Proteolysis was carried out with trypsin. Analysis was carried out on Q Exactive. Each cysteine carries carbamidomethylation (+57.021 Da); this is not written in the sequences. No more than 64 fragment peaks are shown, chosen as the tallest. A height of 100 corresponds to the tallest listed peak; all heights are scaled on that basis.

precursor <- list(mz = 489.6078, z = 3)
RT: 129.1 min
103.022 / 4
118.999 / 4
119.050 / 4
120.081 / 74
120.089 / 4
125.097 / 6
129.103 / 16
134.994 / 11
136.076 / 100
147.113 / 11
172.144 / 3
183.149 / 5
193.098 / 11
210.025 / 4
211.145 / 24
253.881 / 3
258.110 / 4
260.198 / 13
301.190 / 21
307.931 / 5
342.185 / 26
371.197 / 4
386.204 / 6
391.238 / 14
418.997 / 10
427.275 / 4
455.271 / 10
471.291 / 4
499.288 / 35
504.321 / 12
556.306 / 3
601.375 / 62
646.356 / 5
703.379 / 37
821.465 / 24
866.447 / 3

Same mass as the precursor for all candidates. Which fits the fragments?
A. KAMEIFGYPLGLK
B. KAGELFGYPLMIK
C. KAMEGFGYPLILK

B, i.e. KAGELFGYPLMIK. Matched b and y ions per candidate: 2 for A, 12 for B and 2 for C.

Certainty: firm
Marked peaks:
  136.076 Imm-Y
  120.081 b3-H2O++
  601.375 y5
  703.379 b7
  499.288 b5
  342.185 internal-PLM
  211.145 internal-PL
  821.465 y7
  301.190 y5++
  129.103 y1-H2O
  391.238 y3
  260.198 y2
  504.321 y4
  147.113 y1
  455.271 internal-PLMI
  386.204 b4
  646.356 b6
  183.149 internal-PL-CO
  471.291 a5
  258.110 internal-AGE
  866.447 b8
  172.144 a2